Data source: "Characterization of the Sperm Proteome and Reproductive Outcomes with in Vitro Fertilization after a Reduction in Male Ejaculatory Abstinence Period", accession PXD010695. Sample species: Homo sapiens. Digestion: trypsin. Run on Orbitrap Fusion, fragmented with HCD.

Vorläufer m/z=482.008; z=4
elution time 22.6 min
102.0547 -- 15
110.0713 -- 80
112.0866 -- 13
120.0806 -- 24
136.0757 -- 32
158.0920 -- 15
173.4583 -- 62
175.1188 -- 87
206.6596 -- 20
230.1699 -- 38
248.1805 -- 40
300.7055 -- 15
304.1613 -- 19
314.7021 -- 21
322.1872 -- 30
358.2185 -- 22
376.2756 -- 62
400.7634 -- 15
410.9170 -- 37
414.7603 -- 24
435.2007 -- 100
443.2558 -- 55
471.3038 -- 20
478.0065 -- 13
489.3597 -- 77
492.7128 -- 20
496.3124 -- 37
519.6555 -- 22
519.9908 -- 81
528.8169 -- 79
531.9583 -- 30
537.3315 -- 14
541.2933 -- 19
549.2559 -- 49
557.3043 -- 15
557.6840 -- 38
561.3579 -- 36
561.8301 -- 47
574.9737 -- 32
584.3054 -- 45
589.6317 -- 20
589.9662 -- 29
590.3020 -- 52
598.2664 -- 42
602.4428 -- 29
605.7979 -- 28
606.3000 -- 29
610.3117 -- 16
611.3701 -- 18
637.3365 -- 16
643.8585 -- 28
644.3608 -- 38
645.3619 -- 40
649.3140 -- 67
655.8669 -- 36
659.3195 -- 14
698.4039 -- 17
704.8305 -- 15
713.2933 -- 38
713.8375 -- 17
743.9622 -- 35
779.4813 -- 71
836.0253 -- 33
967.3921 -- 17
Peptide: [+229.1629]-RIESLIDRDYMER, 99%
Formula: C79[13C]4H138N23[15N]O26S
Matched intensity: 44%
Cleavages seen: 11 of 12
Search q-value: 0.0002
Order not fixed by the main ion series: R1-I2
Ion assignments: y3 at 435.2007; y1 at 175.1188; b7(2+) at 528.8169; y10(2+) at 649.3140; b9(3+) at 443.2558; y8(2+) at 549.2559; b12(3+) at 584.3054; y4 at 598.2664; intact tag at 230.1699; y5 at 713.2933; b9-17(2+) at 655.8669; imm. Y at 136.0757; y9(2+) M+1 at 606.3000; y9(2+) at 605.7979; b5(2+) at 414.7603; b4(2+) at 358.2185; b3(2+) at 314.7021; b6(2+) at 471.3038; y7(2+) at 492.7128; y2 at 304.1613; b11(3+) at 541.2933; b3-17 at 611.3701; b4-17 at 698.4039; y11(2+) at 713.8375; y7-17 at 967.3921; y11-18(2+) at 704.8305; imm. E at 102.0547; y1-17 at 158.0920; imm. R-17 at 112.0866